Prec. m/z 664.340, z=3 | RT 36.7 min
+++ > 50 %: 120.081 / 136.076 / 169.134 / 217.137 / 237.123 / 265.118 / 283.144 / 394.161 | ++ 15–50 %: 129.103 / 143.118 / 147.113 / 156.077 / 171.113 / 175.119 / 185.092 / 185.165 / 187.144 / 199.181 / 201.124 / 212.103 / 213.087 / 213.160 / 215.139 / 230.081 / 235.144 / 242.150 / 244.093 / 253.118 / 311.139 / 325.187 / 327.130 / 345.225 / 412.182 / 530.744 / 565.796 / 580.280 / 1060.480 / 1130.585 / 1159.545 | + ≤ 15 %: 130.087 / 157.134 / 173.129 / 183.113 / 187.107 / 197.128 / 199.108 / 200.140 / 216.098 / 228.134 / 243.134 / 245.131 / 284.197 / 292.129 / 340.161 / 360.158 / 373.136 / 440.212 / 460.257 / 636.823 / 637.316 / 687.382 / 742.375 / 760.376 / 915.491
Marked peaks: 136.076 = imm(Y) | 175.119 = y1 | 235.144 = a2 | 245.131 = b2-H2O | 360.158 = b3-H2O | 565.796 = y11(2+) | 1130.585 = y11
Interpretation: VYDQELLGPSDKSEAALR, 30%
Observed mass: 1989.998 Da

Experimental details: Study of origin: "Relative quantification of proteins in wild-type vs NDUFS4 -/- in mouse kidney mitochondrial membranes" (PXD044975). The material is from Mus musculus. Proteolysis was carried out with trypsin. Fragmentation by HCD; spectra measured on Q Exactive HF.